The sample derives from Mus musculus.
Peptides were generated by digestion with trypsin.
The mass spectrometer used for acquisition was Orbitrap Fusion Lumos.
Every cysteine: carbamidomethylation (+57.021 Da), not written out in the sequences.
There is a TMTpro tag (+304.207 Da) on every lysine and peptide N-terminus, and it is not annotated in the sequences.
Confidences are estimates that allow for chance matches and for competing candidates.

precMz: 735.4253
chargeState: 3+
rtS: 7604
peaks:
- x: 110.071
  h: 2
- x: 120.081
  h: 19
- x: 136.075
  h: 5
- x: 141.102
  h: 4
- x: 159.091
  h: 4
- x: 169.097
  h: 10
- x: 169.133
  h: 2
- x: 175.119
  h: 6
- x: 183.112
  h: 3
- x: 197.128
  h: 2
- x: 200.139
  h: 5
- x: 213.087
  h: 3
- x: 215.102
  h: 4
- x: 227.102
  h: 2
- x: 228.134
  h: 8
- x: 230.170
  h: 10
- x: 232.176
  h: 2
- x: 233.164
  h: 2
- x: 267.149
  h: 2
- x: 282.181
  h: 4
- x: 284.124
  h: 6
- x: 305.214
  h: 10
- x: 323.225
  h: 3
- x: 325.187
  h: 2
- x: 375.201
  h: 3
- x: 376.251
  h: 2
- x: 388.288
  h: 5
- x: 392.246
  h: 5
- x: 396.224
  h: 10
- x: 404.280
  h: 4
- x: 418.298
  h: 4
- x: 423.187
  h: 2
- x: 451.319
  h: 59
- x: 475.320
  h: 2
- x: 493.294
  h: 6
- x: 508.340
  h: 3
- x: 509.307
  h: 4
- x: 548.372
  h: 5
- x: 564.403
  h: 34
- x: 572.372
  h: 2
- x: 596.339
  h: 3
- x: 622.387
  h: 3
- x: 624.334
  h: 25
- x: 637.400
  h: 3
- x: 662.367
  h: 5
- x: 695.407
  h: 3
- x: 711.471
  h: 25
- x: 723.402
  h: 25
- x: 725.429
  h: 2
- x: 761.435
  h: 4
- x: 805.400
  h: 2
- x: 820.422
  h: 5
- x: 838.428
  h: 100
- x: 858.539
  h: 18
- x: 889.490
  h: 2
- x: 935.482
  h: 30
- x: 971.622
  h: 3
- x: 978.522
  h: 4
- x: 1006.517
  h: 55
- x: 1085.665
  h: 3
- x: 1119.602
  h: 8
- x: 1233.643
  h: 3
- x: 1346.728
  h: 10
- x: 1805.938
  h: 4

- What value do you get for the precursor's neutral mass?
  2203.254 Da, calculated as (m/z − 1.00728) × 3.

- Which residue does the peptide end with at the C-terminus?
  The residue is lysine (K).

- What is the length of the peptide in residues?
  Residues: 14.

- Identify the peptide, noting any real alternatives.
  STMVDPAINLFFLK (prob. 99%)

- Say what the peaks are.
  * 120.081 = Imm-F
* 141.102 = internal PA-28
* 169.097 = internal PA
* 200.139 = internal IN-28
* 213.087 = internal DP
* 215.102 = internal VD
* 228.134 = internal IN
* 282.181 = internal PAI
* 284.124 = internal DPA
* 305.214 = cleaved tag
* 375.201 = internal NLF
* 392.246 = b1
* 396.224 = internal PAIN
* 451.319 = y1
* 493.294 = b2
* 509.307 = internal PAINL
* 564.403 = y2
* 596.339 = a3
* 624.334 = b3
* 695.407 = a4
* 711.471 = y3
* 723.402 = b4
* 820.422 = b5-18
* 838.428 = b5
* 858.539 = y4
* 935.482 = b6
* 971.622 = y5
* 978.522 = a7
* 1006.517 = b7
* 1085.665 = y6
* 1119.602 = b8
* 1233.643 = b9
* 1346.728 = b10

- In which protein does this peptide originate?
  Pre-mRNA-splicing regulator WTAP (Wtap, Q9ER69), residues 110 to 123.

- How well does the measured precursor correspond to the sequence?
  The expected m/z is 735.4263, making the error -1.4 ppm.

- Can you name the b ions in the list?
  b1, b2, b3, b4, b5, b6, b7, b8, b9 and b10.